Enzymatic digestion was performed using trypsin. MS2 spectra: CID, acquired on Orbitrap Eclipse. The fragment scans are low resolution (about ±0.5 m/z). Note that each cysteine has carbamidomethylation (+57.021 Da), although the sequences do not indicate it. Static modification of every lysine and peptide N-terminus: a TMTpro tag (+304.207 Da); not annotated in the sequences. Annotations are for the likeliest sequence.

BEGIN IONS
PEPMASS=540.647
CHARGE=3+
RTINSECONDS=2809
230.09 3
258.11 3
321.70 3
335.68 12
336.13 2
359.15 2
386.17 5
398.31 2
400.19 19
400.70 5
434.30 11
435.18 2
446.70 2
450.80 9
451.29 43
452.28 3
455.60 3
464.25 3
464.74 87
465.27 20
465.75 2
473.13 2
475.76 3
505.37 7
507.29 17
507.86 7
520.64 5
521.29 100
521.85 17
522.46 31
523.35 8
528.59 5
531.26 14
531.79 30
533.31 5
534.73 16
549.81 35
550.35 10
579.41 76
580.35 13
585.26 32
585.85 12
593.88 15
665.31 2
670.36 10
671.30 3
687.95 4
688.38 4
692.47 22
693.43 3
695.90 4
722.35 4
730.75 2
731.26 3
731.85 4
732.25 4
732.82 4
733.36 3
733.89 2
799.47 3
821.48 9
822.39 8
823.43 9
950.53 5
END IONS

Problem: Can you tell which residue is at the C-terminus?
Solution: Lysine [K].

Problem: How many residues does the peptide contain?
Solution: The peptide is 9 residues long.

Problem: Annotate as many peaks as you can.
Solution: y1 451.29, y3 579.41, y4 692.47, y5 821.48, y6 950.53, y6 2+ 475.76, y8 2+ 593.88, b1 434.30, b2 533.31, b3 670.36, b3 2+ 335.68, b4 799.47, b4 2+ 400.19, b5 2+ 464.74, b6 2+ 521.29, b7 2+ 549.81, b8 2+ 585.26, precursor-H2O 3+ 534.73, b1 M+1 435.18, y1 M+1 452.28, y3 M+1 580.35, b3 M+1 671.30, y4 M+1 693.43

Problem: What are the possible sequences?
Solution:
1. EVHEELGAK: secure, 99%

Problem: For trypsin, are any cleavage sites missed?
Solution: Missed sites: 0.